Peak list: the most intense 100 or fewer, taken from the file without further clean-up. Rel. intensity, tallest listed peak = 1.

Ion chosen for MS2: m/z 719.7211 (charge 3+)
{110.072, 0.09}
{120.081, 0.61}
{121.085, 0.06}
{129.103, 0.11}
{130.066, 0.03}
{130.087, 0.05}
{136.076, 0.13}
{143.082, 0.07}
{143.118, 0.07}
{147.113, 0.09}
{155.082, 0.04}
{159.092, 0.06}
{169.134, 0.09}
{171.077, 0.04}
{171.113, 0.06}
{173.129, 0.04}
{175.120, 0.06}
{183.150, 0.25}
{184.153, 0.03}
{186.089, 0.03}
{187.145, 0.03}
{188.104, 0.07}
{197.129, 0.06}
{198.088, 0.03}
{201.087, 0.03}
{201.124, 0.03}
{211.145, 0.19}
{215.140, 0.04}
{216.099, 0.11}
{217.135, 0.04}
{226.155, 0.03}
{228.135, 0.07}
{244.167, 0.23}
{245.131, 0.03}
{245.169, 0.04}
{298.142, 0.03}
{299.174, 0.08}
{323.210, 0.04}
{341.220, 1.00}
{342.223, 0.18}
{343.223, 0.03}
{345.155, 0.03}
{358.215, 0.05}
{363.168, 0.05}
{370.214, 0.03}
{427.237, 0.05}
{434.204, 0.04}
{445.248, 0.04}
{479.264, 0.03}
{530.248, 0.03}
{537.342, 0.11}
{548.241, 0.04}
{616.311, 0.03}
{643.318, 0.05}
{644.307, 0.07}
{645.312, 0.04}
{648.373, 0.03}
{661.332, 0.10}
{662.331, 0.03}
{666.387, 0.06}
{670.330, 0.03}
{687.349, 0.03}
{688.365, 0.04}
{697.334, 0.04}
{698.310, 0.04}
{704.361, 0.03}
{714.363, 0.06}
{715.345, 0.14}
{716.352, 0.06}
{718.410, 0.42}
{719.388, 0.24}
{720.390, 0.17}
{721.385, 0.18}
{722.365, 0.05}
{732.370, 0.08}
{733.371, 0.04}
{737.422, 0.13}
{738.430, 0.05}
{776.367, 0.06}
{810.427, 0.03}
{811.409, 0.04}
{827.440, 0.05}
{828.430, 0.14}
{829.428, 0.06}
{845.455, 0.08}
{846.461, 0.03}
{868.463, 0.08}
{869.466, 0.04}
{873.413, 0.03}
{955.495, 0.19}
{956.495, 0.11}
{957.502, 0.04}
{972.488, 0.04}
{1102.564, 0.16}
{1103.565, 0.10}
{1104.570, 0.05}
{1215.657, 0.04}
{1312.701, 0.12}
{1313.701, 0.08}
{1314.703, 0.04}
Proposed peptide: NTFANLALPLFSMAEPVPPK (confidence 99%)
Calculated monoisotopic mass: 2156.1340 Da | Precursor mass error: +3.5 ppm | Intensity explained: 72% | Bonds covered: 16 of 19 | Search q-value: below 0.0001 | Precursor neutral mass: 2156.141 Da | Stretches of unproven order: N1-T2, N5-L6, P16-V17
Peak assignments: 120.081 -> imm F | 121.085 -> imm F isotope | 129.103 -> y1-H2O | 130.087 -> y1-NH3 | 147.113 -> y1 | 169.134 -> PV-CO internal | 171.113 -> y3++ | 183.150 -> LP-CO internal | 184.153 -> LP-CO internal isotope | 186.089 -> AN internal | 188.104 -> a2 | 197.129 -> PV internal | 198.088 -> b2-H2O | 201.087 -> AE internal | 211.145 -> LP internal | 216.099 -> b2 | 226.155 -> y2-H2O | 228.135 -> NL internal | 244.167 -> y2 | 245.169 -> y2 isotope | 298.142 -> AEP internal | 299.174 -> ANL internal | 323.210 -> y3-H2O | 341.220 -> y3 | 342.223 -> y3 isotope | 343.223 -> y3 2nd isotope | 345.155 -> b3-H2O | 358.215 -> PLF internal | 363.168 -> b3 | 434.204 -> b4 | 445.248 -> PLFS internal | 537.342 -> y5 | 643.318 -> b6-H2O | 644.307 -> b6-NH3 | 645.312 -> b6-NH3 isotope | 648.373 -> y6-H2O | 661.332 -> b6 | 662.331 -> b6 isotope | 666.387 -> y6 | 714.363 -> b7-H2O | 715.345 -> b7-NH3 | 716.352 -> b7-NH3 isotope | 732.370 -> b7 | 733.371 -> b7 isotope | 737.422 -> y7 | 738.430 -> y7 isotope | 827.440 -> b8-H2O | 828.430 -> b8-NH3 | 829.428 -> b8-NH3 isotope | 845.455 -> b8 | 846.461 -> b8 isotope | 868.463 -> y8 | 869.466 -> y8 isotope | 955.495 -> y9 | 956.495 -> y9 isotope | 957.502 -> y9 2nd isotope | 1102.564 -> y10 | 1103.565 -> y10 isotope | 1104.570 -> y10 2nd isotope | 1215.657 -> y11 | 1312.701 -> y12 | 1313.701 -> y12 isotope | 1314.703 -> y12 2nd isotope

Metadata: The protein sample was treated with trypsin for digestion. Peptide fragmentation: HCD.